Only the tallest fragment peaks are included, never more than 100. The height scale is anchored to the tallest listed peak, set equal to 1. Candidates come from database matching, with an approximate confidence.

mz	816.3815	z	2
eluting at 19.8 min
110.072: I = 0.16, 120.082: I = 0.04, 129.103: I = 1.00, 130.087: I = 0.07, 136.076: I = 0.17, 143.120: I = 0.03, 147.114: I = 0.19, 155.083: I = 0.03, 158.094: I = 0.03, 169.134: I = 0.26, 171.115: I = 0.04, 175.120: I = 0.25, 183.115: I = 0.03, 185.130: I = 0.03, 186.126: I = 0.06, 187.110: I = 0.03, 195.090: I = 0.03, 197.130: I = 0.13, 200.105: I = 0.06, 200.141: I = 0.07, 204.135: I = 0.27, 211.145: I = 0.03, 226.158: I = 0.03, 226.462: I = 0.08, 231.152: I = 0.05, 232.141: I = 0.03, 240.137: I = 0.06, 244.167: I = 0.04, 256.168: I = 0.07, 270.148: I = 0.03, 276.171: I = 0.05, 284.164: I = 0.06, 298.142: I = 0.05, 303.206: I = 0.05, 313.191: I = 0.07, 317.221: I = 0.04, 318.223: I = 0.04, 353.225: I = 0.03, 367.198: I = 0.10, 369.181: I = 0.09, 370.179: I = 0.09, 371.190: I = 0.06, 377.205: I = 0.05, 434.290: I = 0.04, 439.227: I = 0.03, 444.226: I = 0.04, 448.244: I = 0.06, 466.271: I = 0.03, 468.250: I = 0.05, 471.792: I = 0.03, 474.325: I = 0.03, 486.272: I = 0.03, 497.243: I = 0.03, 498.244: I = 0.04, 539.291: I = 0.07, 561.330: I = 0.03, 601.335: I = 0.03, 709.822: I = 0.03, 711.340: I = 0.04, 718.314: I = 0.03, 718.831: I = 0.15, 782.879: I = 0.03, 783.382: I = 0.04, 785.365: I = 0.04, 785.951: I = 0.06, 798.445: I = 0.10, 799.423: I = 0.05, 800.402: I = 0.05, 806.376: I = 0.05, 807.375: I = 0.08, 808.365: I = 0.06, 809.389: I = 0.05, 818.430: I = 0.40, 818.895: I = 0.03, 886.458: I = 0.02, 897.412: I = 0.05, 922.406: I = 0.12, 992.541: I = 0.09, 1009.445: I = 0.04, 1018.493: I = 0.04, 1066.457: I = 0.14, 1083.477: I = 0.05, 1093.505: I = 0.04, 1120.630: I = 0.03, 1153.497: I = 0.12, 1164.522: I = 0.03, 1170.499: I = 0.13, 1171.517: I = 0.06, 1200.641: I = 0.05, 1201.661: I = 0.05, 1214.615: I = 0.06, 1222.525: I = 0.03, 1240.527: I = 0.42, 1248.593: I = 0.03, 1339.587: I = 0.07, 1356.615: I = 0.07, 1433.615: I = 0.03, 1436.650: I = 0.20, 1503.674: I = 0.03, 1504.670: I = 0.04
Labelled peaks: 120.082 (immonium F); 129.103 (y(1)-H2O); 130.087 (y(1)-NH3); 136.076 (immonium Y); 147.114 (y(1)); 186.126 (y(2)-H2O); 187.110 (y(2)-NH3); 204.135 (y(2)); 276.171 (b(2)); 367.198 (y(3)); 468.250 (y(4)); 539.291 (y(5)); 711.340 (y(7)); 807.375 (p-H2O++); 897.412 (y(9)); 1066.457 (y(11)-NH3); 1083.477 (y(11)); 1093.505 (b(11)); 1153.497 (y(12)-NH3); 1164.522 (b(12)); 1170.499 (y(12)); 1339.587 (y(14)-NH3); 1356.615 (y(14)); 1503.674 (y(15)); 1504.670 (y(15) 13C)
ID: KFSVSGEGEGDATYGK
Confidence in the match: 99%
Monoisotopic mass: 1630.7475 Da
Mass error: +0.6 ppm
Protein's organism: Aequorea victoria
Cleavage: one end was not made by the enzyme

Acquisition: Protease used: trypsin. Ions fragmented via HCD.